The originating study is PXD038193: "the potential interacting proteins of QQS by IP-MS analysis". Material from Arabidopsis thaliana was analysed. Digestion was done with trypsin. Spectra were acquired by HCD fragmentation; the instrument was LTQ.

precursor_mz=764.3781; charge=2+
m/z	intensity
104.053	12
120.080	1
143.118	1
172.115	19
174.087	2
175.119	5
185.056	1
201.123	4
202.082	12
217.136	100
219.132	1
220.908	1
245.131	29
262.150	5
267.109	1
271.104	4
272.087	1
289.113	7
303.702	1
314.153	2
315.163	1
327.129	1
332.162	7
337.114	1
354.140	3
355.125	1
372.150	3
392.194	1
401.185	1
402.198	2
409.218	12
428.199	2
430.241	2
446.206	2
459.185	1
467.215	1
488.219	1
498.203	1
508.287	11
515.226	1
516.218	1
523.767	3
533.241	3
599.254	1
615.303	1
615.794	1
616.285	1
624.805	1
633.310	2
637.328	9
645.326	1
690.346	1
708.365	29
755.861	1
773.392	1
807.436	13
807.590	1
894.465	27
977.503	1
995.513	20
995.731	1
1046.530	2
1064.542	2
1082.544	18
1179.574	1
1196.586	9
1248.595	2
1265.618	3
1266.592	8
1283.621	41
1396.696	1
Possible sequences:
  MISNSTSVAEVFSR | 99%
Elemental formula: C64H106N18O23S; Share of listed intensity explained: 86%; Backbone bonds with an ion: 13 of 13; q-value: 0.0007; Order not shown by the fragments: none
Fragment assignments: 104.053 is Imm-M, 120.080 is Imm-F, 174.087 is int SN-CO, 175.119 is y1, 201.123 is int IS, 202.082 is int SN, 217.136 is a2, 245.131 is b2, 262.150 is y2, 271.104 is int SNS-H2O, 289.113 is int SNS, 314.153 is b3-H2O, 315.163 is int ISN, 332.162 is b3, 392.194 is y3-NH3, 402.198 is int ISNS, 409.218 is y3, 428.199 is b4-H2O, 446.206 is b4, 508.287 is y4, 515.226 is b5-H2O, 533.241 is b5, 633.310 is y12-H2O++, 637.328 is y5, 708.365 is y6, 755.861 is parent-NH3++, 807.436 is y7, 894.465 is y8, 977.503 is y9-H2O, 995.513 is y9, 1064.542 is y10-H2O, 1082.544 is y10, 1196.586 is y11, 1248.595 is b12-H2O, 1265.618 is y12-H2O, 1266.592 is b12, 1283.621 is y12, 1396.696 is y13